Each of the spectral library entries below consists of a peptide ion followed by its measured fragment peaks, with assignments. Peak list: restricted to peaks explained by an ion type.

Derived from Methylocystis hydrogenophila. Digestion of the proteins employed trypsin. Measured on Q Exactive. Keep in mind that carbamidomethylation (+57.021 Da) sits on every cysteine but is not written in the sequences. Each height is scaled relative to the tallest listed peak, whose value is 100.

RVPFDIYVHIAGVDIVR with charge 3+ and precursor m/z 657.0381
	136.076 = 11 [immonium Y]
	157.134 = 2 [internal IA-CO]
	175.119 = 14 [y1]
	185.129 = 4 [internal IA]
	223.156 = 12 [internal HI-CO]
	237.136 = 4 [internal VH]
	251.150 = 10 [internal HI]
	387.272 = 20 [y3]
	446.241 = 5 [b7^2]
	490.287 = 24 [y9^2]
	502.295 = 2 [y4]
	564.304 = 52 [b9^2]
	601.370 = 4 [y5]
	620.842 = 11 [b10^2]
	621.352 = 5 [y11^2]
	651.035 = 2 [prec-H2O^3]
	729.425 = 100 [y7]
	791.920 = 9 [b14^2]
	842.510 = 59 [y8]
	863.483 = 6 [a7]
	891.473 = 41 [b7]
	962.544 = 23 [y9-NH3]
	979.570 = 32 [y9]
	990.541 = 73 [b8]
	1078.647 = 5 [y10]
	1127.607 = 9 [b9]
Chance of being right: 99%

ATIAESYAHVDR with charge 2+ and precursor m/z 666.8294
	102.055 = 6 [immonium E]
	110.072 = 26 [immonium H]
	136.076 = 14 [immonium Y]
	145.097 = 15 [a2]
	155.082 = 9 [b2-H2O]
	157.134 = 8 [internal IA-CO]
	158.093 = 4 [y1-NH3]
	173.092 = 34 [b2]
	175.119 = 45 [y1]
	185.129 = 16 [internal IA]
	187.144 = 17 [internal TI-CO]
	201.087 = 17 [internal AE]
	215.139 = 6 [internal TI]
	268.166 = 62 [b3-H2O]
	286.175 = 24 [b3]
	290.146 = 9 [y2]
	314.173 = 8 [internal IAE]
	329.219 = 4 [a4]
	357.213 = 13 [b4]
	389.217 = 12 [y3]
	424.209 = 10 [y7^2]
	488.727 = 12 [y8^2]
	524.247 = 28 [y9^2]
	526.274 = 27 [y4]
	580.788 = 26 [y10^2]
	597.312 = 32 [y5]
	631.316 = 11 [y11^2]
	657.822 = 12 [prec-H2O^2]
	760.374 = 30 [y6]
	847.405 = 82 [y7]
	976.448 = 74 [y8]
	1047.486 = 100 [y9]
	1160.570 = 19 [y10]
Chance of being right: 99%